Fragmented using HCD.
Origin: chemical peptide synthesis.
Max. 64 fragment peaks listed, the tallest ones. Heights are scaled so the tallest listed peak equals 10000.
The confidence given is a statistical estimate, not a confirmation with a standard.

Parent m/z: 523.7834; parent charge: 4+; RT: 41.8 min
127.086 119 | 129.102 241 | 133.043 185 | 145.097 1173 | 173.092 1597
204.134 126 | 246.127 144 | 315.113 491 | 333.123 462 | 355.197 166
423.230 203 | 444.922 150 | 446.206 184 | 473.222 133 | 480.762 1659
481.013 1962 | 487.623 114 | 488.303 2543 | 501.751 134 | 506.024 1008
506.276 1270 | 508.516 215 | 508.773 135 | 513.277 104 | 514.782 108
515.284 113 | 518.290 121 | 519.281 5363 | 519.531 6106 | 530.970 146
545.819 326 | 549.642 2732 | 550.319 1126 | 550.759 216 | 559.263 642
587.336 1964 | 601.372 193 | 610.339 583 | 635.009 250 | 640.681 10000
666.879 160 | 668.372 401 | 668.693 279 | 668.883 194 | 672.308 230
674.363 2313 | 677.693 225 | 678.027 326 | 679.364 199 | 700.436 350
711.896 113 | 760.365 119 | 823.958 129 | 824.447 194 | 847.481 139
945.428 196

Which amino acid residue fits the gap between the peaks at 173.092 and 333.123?
Spacing 160.031 -> cysteine (C) with carbamidomethylation, residue mass 160.031.

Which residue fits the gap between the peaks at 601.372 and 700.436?
gap=99.064; residue=valine (V); residue mass=99.068

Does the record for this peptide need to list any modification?
Yes. Reportable: carbamidomethylation on C3.

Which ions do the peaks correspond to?
y17^3 = 640.681, precursor-NH3^4 = 519.531, precursor-H2O^4 = 519.281, y15^3 = 549.642, y9^2 = 488.303, y18^3 = 674.363, y16^3 = 587.336, y17^4 isotope = 481.013, y17^4 = 480.762, b2 = 173.092, y18^4 isotope = 506.276, a2 = 145.097, y18^4 = 506.024, b10^2 = 559.263, y11^2 = 610.339, b3-H2O = 315.113, b3 = 333.123, y7 = 700.436, y10^2 = 545.819, y1-H2O = 129.102, y6 = 601.372, Imm-C(cam) = 133.043, b4 = 446.206, y12^2 = 666.879, y12^3 = 444.922, b9^2 = 501.751, y15^2 = 823.958, y2 = 204.134, b7 = 760.365, y13^3 = 487.623

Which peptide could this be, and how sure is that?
{"ATC[+57.0215]IGEKIEDFKVGNLLGK": "99%"}